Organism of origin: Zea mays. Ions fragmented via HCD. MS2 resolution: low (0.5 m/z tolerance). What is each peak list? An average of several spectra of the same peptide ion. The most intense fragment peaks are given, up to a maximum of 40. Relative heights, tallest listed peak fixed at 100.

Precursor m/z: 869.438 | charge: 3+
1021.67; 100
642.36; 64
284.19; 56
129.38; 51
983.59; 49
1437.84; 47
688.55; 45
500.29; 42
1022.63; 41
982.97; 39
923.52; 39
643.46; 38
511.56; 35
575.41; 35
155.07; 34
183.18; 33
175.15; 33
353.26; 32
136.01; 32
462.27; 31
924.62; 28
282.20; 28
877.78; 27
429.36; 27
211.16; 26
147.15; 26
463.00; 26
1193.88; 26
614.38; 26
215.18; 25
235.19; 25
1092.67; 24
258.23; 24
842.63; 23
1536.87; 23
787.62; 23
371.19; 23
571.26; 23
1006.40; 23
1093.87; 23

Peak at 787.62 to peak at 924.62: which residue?
gap=137.00; residue=histidine (H); residue mass=137.06

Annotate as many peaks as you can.
y1: 147.15
b2: 155.07
y2-H2O: 258.23
b3: 284.19
b4-H2O: 353.26
b4: 371.19
y4: 462.27
y8++: 463.00
b5: 500.29
y9++: 511.56
b6: 571.26
y5: 575.41
a7: 614.38
b7: 642.36
y6: 688.55
y7: 787.62
y15++: 842.63
y16++: 877.78
b10: 923.52
y8: 924.62
y18++: 982.97
y9: 1021.67
y9 13C: 1022.63
y10: 1092.67
y11: 1193.88
y13: 1437.84
y14: 1536.87

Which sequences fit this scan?
1) PGESEAAPLAFVDETAPHVIIGEEK (99%)